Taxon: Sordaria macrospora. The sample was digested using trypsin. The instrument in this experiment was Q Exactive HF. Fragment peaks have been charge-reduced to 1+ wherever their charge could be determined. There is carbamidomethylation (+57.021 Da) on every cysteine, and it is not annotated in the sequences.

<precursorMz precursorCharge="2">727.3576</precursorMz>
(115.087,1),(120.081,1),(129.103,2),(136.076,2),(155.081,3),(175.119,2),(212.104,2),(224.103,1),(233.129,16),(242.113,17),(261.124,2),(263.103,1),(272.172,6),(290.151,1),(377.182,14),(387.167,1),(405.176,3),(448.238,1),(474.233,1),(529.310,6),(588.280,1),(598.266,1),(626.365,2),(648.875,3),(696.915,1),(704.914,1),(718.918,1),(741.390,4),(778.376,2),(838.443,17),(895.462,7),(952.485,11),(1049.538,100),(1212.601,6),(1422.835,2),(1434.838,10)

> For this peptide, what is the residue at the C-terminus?
Arginine (R)

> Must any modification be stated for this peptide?
Nope.

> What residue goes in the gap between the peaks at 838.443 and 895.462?
Gap 57.019: glycine (G), residue mass 57.021.

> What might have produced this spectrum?
#1 SGPYPGGPPDSAVPR | secure

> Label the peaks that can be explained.
136.076 (immonium Y), 155.081 (GP internal), 175.119 (y1+), 212.104 (PGG internal), 224.103 (b3-H2O+), 233.129 (PY-CO internal), 242.113 (b3+), 261.124 (PY internal), 272.172 (y2+), 377.182 (a4+), 387.167 (b4-H2O+), 405.176 (b4+), 448.238 (y9++), 529.310 (y5+), 598.266 (b7-H2O+), 741.390 (y7+), 838.443 (y8+), 895.462 (y9+), 952.485 (y10+), 1049.538 (y11+), 1212.601 (y12+)

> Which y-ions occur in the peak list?
y1, y2, y5, y7, y8, y9, y10, y11 and y12.

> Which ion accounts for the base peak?
The peak at m/z 1049.538 belongs to y11+, i.e. the last 11 residues (PGGPPDSAVPR), charge 1+.